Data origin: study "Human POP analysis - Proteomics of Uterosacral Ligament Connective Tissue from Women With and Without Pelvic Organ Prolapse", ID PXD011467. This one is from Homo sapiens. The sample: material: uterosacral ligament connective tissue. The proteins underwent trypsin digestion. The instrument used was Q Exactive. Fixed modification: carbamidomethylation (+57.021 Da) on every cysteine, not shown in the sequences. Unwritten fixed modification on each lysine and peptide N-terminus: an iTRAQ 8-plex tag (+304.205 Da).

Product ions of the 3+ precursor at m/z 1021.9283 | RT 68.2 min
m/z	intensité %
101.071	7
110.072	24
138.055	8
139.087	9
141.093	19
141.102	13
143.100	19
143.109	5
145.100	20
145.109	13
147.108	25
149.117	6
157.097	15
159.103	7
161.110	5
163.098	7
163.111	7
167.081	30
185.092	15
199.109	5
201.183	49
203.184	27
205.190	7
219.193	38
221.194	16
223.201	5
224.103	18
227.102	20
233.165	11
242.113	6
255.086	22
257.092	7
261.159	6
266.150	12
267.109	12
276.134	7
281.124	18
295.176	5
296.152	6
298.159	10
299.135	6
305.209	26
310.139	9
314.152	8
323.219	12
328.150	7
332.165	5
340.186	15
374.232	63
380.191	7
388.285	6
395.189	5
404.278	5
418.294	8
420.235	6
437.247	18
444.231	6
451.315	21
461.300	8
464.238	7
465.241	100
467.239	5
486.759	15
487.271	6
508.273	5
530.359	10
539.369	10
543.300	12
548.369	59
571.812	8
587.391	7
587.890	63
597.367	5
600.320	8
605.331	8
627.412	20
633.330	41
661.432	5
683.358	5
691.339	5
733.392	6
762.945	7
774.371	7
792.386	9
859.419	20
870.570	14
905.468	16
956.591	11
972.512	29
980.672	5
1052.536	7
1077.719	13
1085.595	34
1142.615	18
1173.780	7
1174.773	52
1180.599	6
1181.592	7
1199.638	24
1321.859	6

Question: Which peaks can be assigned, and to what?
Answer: [(224.10, "internal GPS-H2O"), (242.11, "internal GPS"), (266.15, "internal PAP"), (299.14, "internal GGPS"), (305.21, "cleaved tag"), (340.19, "internal PEL"), (395.19, "internal PAPE"), (437.25, "a(1)"), (451.32, "y(1)"), (465.24, "b(1)"), (508.27, "internal PAPEL"), (530.36, "y(2)-H2O"), (539.37, "y(4)++"), (548.37, "y(2)"), (587.89, "y(5)++"), (605.33, "a(3)"), (627.41, "internal PPK"), (633.33, "b(3)"), (661.43, "y(6)++"), (859.42, "b(5)"), (972.51, "b(6)"), (980.67, "y(3)"), (1077.72, "y(4)"), (1085.60, "b(7)"), (1142.62, "b(8)"), (1174.77, "y(5)"), (1199.64, "b(9)"), (1321.86, "y(6)")]

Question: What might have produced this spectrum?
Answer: CPAPELLGGPSVFLFPPKPK, secure, 99%

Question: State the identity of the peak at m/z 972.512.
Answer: m/z 972.512, ion b(6), the first 6 residues (CPAPEL), charge 1+.